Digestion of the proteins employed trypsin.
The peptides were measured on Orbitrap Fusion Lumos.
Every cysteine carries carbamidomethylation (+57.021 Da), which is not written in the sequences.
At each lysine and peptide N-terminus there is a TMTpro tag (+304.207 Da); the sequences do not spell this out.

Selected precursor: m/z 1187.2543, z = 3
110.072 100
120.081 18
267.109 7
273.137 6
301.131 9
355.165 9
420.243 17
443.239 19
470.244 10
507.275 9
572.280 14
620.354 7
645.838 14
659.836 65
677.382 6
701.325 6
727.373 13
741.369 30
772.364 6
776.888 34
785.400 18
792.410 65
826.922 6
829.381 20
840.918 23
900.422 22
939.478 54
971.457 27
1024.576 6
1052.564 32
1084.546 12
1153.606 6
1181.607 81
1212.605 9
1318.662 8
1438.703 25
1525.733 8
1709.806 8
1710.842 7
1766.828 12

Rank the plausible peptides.
#1 DSLGDFIEHYAQLGPSSPEQLAAGAEEGGGPR (99%)

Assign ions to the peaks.
- imm. H, 110.072
- imm. F, 120.081
- int EH, 267.109
- int HY-CO, 273.137
- int HY, 301.131
- int PEQ, 355.165
- b1, 420.243
- y5, 443.239
- b2, 507.275
- y6, 572.280
- b9++, 659.836
- b4, 677.382
- y7, 701.325
- b10++, 741.369
- y8, 772.364
- b11++, 776.888
- b5, 792.410
- y9, 829.381
- b12++, 840.918
- y10, 900.422
- b6, 939.478
- y11, 971.457
- b7, 1052.564
- y12, 1084.546
- a8, 1153.606
- b8, 1181.607
- y13, 1212.605
- b9, 1318.662
- y15, 1438.703
- y16, 1525.733
- y18, 1709.806
- y19, 1766.828

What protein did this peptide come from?
Transcriptional regulator protein Pur-beta (Purb, O35295), residues 97 to 128.

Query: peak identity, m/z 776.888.
That peak, m/z 776.888, is b11++: the first 11 residues (DSLGDFIEHYA), charge 2+.

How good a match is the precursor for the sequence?
Error in ppm: +6.3 (calculated m/z 1187.2469).

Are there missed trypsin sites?
None were missed.